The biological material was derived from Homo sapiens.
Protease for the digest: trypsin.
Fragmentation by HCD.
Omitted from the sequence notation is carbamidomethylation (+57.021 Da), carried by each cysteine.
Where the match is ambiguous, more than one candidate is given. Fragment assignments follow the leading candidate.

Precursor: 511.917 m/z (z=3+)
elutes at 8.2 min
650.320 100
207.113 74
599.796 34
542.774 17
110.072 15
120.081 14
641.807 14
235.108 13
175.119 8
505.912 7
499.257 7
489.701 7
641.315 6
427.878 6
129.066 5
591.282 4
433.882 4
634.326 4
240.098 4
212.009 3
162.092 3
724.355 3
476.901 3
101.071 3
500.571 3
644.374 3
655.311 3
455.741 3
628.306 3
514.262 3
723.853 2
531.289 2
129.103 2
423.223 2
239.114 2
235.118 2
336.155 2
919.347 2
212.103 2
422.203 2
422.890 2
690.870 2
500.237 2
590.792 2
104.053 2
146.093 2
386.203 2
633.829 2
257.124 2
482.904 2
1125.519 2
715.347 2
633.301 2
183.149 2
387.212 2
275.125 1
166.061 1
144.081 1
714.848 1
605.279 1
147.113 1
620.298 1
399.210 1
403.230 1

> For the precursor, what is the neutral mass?
Result 1532.729 Da; calc: (m/z − 1.00728) × 3.

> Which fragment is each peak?
imm(H) at 110.07, imm(F) at 120.08, y1 at 175.12, a2 at 207.11, b2 at 235.11, b3 at 336.16, y6^2+ at 387.21, y11^3+ at 433.88, y7^2+ at 455.74, y12^3+ at 482.90, b9-NH3^2+ at 489.70, y8^2+ at 499.26, prec-H2O^3+ at 505.91, y9^2+ at 542.77, y10-H2O^2+ at 590.79, y10-NH3^2+ at 591.28, y10^2+ at 599.80, y11-H2O^2+ at 641.32, y11-NH3^2+ at 641.81, y11^2+ at 650.32, y12-H2O^2+ at 714.85, y12-NH3^2+ at 715.35, y12^2+ at 723.85, y12^2+ isotope at 724.36

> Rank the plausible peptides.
{"SFTNSSHFSAHRR": "99%"}